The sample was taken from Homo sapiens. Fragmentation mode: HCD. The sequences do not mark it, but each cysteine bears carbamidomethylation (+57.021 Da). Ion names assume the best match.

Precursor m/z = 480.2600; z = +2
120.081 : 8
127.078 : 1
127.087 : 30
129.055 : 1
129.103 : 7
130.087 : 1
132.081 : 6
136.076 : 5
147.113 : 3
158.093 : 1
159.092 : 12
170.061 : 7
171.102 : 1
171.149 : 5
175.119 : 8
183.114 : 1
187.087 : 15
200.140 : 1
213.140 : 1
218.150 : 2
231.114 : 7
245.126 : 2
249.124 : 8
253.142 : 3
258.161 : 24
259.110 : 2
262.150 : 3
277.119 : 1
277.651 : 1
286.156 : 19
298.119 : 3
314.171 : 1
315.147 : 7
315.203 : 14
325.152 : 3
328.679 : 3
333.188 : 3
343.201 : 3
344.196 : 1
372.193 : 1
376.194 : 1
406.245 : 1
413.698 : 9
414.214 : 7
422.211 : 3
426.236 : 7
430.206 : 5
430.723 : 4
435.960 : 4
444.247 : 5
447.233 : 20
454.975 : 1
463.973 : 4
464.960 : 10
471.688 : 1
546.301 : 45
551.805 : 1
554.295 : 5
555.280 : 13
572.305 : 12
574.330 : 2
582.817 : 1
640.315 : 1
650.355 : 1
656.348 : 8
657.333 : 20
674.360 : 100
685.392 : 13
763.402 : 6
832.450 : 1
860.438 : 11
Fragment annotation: y1 +R 175.119, y2 +S 262.150, y3 +A 333.188, y4 +N 447.233, y5 +V 546.301, y6 +Q 674.360, y7 +W 860.438, y7++ 430.723, b2 +VW 286.156, b3 +Q 414.214, y1-NH3 158.093, y2-NH3 245.126, y4-NH3 430.206, y6-H2O 656.348, y6-NH3 657.333, y6-H2O++ 328.679, y7-NH3++ 422.211, a2 258.161, int(WQ) 315.147, imm. W 159.092
Match: VWQVNASR - near certain
Mods: none
Elemental formula: C42H66N14O12
Precursor error: +7.3 ppm
Bond coverage: 7 of 7
Protein match: DNA replication licensing factor MCM7 (MCM7, P33993)
Position in protein: 706-713